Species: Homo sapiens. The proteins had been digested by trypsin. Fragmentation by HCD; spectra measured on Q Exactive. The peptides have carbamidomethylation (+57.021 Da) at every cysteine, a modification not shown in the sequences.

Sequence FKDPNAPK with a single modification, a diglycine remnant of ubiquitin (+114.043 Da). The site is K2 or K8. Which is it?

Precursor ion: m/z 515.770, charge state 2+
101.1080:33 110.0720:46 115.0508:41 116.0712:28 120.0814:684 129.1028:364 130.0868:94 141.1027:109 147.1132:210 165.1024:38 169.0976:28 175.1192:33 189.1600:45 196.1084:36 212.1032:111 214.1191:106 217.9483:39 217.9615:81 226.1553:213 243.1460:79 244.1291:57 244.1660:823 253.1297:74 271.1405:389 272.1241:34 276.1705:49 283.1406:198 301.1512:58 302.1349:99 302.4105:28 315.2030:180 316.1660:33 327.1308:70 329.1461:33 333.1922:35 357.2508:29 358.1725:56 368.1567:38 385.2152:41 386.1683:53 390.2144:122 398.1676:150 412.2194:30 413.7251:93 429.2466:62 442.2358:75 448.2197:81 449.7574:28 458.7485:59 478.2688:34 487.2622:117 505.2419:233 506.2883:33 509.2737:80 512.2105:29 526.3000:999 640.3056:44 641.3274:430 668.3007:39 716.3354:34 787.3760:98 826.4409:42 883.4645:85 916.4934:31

Assigned site K2: FK[GG]DPNAPK. Judged by y2 at 244.1660, y5 at 526.3000 and y6 at 641.3274, the fit is to K2 and not to K8.

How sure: very strong
Annotated peaks: immonium K = 101.1080; immonium F = 120.0814; y1-H2O = 129.1028; y1-NH3 = 130.0868; int AP-CO = 141.1027; y1 = 147.1132; int AP = 169.0976; int PN = 212.1032; y2-H2O = 226.1553; y2 = 244.1660; int PNA = 283.1406; y3 = 315.2030; int DPN = 327.1308; int K[GG]D = 358.1725; b2 = 390.2144; int DPNA = 398.1676; y4-NH3 = 412.2194; y4 = 429.2466; y7++ = 442.2358; b3 = 505.2419; y5-NH3 = 509.2737; y5 = 526.3000; y6 = 641.3274; b5 = 716.3354; b6 = 787.3760; y7 = 883.4645